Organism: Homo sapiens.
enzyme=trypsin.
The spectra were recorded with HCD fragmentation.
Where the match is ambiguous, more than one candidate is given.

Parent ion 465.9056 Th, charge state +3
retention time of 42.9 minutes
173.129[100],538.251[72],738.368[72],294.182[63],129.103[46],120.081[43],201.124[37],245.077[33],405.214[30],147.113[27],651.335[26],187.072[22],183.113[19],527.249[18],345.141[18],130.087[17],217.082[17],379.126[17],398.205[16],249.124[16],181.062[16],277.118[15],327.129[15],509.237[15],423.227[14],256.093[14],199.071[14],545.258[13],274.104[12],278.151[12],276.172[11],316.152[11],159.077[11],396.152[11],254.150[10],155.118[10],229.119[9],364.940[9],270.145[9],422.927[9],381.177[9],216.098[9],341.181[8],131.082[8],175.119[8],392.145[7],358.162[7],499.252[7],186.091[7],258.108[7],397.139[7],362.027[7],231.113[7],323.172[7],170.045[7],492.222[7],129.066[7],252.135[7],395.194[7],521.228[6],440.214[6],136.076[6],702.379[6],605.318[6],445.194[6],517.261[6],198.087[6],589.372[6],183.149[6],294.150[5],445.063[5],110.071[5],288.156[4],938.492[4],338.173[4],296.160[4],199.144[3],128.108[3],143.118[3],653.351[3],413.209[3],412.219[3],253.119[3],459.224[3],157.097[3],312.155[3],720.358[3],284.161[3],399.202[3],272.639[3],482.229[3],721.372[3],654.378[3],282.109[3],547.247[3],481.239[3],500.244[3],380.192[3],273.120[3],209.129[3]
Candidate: LSAGESISLDEFK, 0.99
PTMs: none
Formula: C61H98N14O23
Monoisotopic mass: 1394.6929 Da
Precursor error: +1.5 ppm
Share of listed intensity explained: 73%
Interpreted peaks: immonium F at 120.08 | internal AG at 129.07 | y1-H2O at 129.10 | y1-NH3 at 130.09 | internal SA-CO at 131.08 | y1 at 147.11 | internal SA at 159.08 | a2 at 173.13 | b2-H2O at 183.11 | internal GE at 187.07 | internal SAG-H2O at 198.09 | internal ES-H2O at 199.07 | b2 at 201.12 | internal SAG at 216.10 | internal ES at 217.08 | internal LD at 229.12 | internal DE at 245.08 | internal EF-CO at 249.12 | b3-H2O at 254.15 | internal GES-H2O at 256.09 | internal AGE at 258.11 | internal SIS-H2O at 270.15 | internal GES at 274.10 | y2-H2O at 276.17 | internal EF at 277.12 | internal SIS at 288.16 | y2 at 294.18 | internal SLD at 316.15 | internal SAGE at 345.14 | internal LDE at 358.16 | internal DEF at 392.15 | y11³⁺ at 399.20 | y3-H2O at 405.21 | y3 at 423.23 | b5-H2O at 440.21 | internal SLDE at 445.19 | a6 at 517.26 | y4-NH3 at 521.23 | b6-H2O at 527.25 | y4 at 538.25 | b6 at 545.26 | y5 at 651.34 | y6-H2O at 720.36 | y6 at 738.37 | y8 at 938.49